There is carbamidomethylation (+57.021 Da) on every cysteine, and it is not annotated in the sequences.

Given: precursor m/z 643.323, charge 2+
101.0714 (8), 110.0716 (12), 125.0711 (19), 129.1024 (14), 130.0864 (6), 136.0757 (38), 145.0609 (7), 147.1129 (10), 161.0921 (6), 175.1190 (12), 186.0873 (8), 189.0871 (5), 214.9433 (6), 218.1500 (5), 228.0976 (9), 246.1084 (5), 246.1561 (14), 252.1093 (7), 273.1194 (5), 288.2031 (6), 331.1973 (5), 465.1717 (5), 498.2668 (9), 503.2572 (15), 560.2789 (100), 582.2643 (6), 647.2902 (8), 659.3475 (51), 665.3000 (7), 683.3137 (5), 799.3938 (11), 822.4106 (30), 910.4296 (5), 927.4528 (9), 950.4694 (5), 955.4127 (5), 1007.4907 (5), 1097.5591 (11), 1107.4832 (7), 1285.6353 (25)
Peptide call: STGLQSHEDLAK
P(correct): 99%
Close rivals: none close
Mods: none | Elemental formula: C53H88N16O21 | Theoretical neutral mass: 1284.6310 Da | Backbone bonds with an ion: 7 of 11 | Measured neutral mass: 1284.631 Da
Ions assigned: 101.07 -> imm Q, 110.07 -> imm H, 129.10 -> y1-H2O, 130.09 -> y1-NH3, 147.11 -> y1, 161.09 -> a2, 189.09 -> b2, 218.15 -> y2, 228.10 -> b3-H2O, 246.11 -> b3, 799.39 -> y7, 910.43 -> y8-NH3, 927.45 -> y8, 955.41 -> b9, 1097.56 -> y10, 1285.64 -> parent

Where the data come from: The sample material stems from Nicotiana benthamiana. Experimental condition: material: leaf; extract: streptavidin-enriched biotinylated proteins; treatment: biotin labelling; method: Q Exactive HF, top7; pooled peak list. Cleaved with trypsin. Processing: isotope clusters collapsed and converted to charge 1; other peaks left as measured.